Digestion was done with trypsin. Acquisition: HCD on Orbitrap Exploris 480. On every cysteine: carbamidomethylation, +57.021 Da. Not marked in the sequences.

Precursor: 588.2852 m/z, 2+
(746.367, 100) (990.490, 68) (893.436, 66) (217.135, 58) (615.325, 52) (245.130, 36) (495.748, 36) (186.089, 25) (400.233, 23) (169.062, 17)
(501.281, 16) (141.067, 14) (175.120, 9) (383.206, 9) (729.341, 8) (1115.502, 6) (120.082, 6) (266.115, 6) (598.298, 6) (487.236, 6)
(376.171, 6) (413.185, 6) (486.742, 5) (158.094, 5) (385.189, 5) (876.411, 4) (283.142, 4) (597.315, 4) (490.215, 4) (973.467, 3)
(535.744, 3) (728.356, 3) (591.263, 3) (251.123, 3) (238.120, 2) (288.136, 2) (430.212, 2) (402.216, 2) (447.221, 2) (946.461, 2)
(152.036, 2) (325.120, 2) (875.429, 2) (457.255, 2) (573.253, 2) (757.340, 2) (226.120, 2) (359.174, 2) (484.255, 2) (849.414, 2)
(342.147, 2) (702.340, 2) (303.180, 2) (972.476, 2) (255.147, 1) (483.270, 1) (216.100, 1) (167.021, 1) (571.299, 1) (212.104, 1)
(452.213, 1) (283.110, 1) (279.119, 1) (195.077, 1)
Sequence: ANPFMNTPQR
Match confidence: firm
Elemental formula: C50H78N16O15S
Monoisotopic mass: 1174.5553 Da
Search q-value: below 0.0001
Observed mass: 1174.556 Da
Residues whose order the peaks leave open: A1-N2
Explained peaks:
(746.367, 100) [y6] (990.490, 68) [y8] (893.436, 66) [y7] (217.135, 58) [int. PF-CO] (615.325, 52) [y5] (245.130, 36) [int. PF] (495.748, 36) [y8^2] (186.089, 25) [b2] (400.233, 23) [y3] (169.062, 17) [b2-NH3]
(501.281, 16) [y4] (141.067, 14) [none] (175.120, 9) [y1] (383.206, 9) [y3-NH3] (729.341, 8) [y6-NH3] (1115.502, 6) [none] (120.082, 6) [imm F] (266.115, 6) [b3-NH3] (598.298, 6) [y5-NH3] (487.236, 6) [y8-NH3^2]
(376.171, 6) [int. PFM] (413.185, 6) [b4-NH3] (486.742, 5) [y8-H2O^2] (158.094, 5) [a2] (385.189, 5) [none] (876.411, 4) [y7-NH3] (283.142, 4) [b3] (597.315, 4) [y5-H2O] (490.215, 4) [int. NPFM] (973.467, 3) [y8-NH3]
(535.744, 3) [none] (728.356, 3) [y6-H2O] (591.263, 3) [int. PFMNT] (251.123, 3) [int. FM-CO] (238.120, 2) [none] (288.136, 2) [none] (430.212, 2) [b4] (402.216, 2) [a4] (447.221, 2) [y7^2] (946.461, 2) [none]
(152.036, 2) [none] (325.120, 2) [none] (875.429, 2) [y7-H2O] (457.255, 2) [none] (573.253, 2) [none] (757.340, 2) [none] (226.120, 2) [int. PQ] (359.174, 2) [int. NPF] (484.255, 2) [y4-NH3] (849.414, 2) [none]
(342.147, 2) [none] (702.340, 2) [none] (303.180, 2) [y2] (972.476, 2) [y8-H2O] (255.147, 1) [a3] (483.270, 1) [y4-H2O] (216.100, 1) [int. NT] (167.021, 1) [none] (571.299, 1) [none] (212.104, 1) [int. NP]
(452.213, 1) [none] (283.110, 1) [none] (279.119, 1) [int. FM] (195.077, 1) [none]